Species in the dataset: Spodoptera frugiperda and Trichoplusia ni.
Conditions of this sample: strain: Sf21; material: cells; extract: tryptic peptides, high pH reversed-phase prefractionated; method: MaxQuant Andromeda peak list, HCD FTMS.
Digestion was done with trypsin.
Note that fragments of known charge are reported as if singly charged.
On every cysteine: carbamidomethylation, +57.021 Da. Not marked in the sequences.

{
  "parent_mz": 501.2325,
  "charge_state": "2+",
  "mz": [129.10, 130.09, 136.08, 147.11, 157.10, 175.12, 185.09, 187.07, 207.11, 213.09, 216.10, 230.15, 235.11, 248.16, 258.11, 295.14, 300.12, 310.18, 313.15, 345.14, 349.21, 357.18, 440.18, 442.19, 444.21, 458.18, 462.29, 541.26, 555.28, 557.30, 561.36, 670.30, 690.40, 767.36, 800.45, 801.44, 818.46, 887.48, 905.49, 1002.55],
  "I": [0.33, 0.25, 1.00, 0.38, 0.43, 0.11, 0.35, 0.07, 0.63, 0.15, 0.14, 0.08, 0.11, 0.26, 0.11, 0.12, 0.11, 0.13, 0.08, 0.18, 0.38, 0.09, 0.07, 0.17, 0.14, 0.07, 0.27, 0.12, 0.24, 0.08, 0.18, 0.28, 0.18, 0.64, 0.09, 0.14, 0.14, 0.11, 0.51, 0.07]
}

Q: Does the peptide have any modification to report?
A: No.

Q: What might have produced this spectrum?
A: YAPDSSAYK
Probability correct: 99%

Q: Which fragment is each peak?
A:
147.11  y1
310.18  y2
555.28  y5
670.30  y6
767.36  y7
235.11  b2
129.10  y1-H2O
130.09  y1-NH3
207.11  a2
185.09  int(PD-CO)
213.09  int(PD)
300.12  int(PDS)
136.08  imm Y

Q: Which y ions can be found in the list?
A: y1, y2, y5, y6 and y7.